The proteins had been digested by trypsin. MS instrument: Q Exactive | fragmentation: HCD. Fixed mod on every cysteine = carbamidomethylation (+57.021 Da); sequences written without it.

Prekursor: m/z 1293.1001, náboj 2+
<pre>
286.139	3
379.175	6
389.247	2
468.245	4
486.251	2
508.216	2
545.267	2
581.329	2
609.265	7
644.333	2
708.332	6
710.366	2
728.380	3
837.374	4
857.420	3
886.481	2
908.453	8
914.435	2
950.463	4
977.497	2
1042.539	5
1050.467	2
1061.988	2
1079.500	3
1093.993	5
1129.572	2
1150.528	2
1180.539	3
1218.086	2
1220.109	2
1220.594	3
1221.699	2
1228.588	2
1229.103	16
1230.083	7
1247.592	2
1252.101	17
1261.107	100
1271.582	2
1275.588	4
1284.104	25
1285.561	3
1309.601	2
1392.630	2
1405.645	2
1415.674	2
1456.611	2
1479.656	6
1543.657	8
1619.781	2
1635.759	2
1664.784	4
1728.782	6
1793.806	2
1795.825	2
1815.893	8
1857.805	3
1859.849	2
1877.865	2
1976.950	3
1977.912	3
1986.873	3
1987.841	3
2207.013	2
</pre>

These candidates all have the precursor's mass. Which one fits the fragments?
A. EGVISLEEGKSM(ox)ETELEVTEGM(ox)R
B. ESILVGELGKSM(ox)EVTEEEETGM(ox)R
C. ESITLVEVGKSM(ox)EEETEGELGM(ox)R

Which one? A, EGVISLEEGKSM(ox)ETELEVTEGM(ox)R.

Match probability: 99%
Peak identities:
b3: 286.14
y3: 379.18
b5-H2O: 468.25
b5: 486.25
y4: 508.22
y5-CH4SO: 545.27
b6-H2O: 581.33
y5: 609.27
y6-CH4SO: 644.33
y6: 708.33
b7-H2O: 710.37
b7: 728.38
y7: 837.37
b8: 857.42
b9: 914.44
y8: 950.46
b10: 1042.54
y18 2+: 1050.47
y19-CH4SO 2+: 1061.99
y9: 1079.50
y19 2+: 1093.99
b11: 1129.57
y20 2+: 1150.53
y10: 1180.54
y22 2+: 1228.59
parent-CH4SO 2+: 1261.11
parent-H2O 2+: 1284.10
y11: 1309.60
y12-CH4SO: 1392.63
b13: 1405.65
y12: 1456.61
y13-CH4SO: 1479.66
y13: 1543.66
b15: 1635.76
y15-CH4SO: 1664.78
y15: 1728.78
y16-CH4SO: 1793.81
y16: 1857.81
b17-H2O: 1859.85
b17: 1877.87
b18: 1976.95
y17: 1986.87
b20: 2207.01